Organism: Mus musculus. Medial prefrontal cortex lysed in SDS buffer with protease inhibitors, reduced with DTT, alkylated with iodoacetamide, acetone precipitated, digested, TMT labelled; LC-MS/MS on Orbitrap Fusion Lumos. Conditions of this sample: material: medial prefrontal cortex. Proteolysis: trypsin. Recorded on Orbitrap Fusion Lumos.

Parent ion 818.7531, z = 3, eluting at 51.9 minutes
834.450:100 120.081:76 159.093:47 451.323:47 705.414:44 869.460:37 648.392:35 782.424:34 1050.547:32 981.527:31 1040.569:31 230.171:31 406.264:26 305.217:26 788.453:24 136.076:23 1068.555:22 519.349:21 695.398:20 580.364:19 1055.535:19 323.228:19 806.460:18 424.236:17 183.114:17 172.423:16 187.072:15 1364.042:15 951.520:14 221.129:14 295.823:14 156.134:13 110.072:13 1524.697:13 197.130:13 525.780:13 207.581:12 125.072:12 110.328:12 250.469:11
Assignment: (tmtpro)-TLEGEFSVTMWSSDEK(tmtpro) - 0.99
Formula: C96[13C]14H170N20[15N]4O36S | Calculated mass: 2453.2281 Da | Explained intensity: 69% | Source protein: Transcriptional repressor protein YY1 (Yy1, Q00899) | Precursor neutral mass: 2453.237 Da | Residues whose order the peaks leave open: V8-M10
Matched peaks:
imm(F): 120.081
imm(W): 159.093
int. EG: 187.072
cleaved tag: 305.217
b1: 406.264
y1: 451.323
b2: 519.349
y2: 580.364
b3: 648.392
y3: 695.398
b4: 705.414
y4: 782.424
a5: 806.460
b5: 834.450
y5: 869.460
b6: 981.527
a7: 1040.569
b7-H2O: 1050.547
y6: 1055.535
b7: 1068.555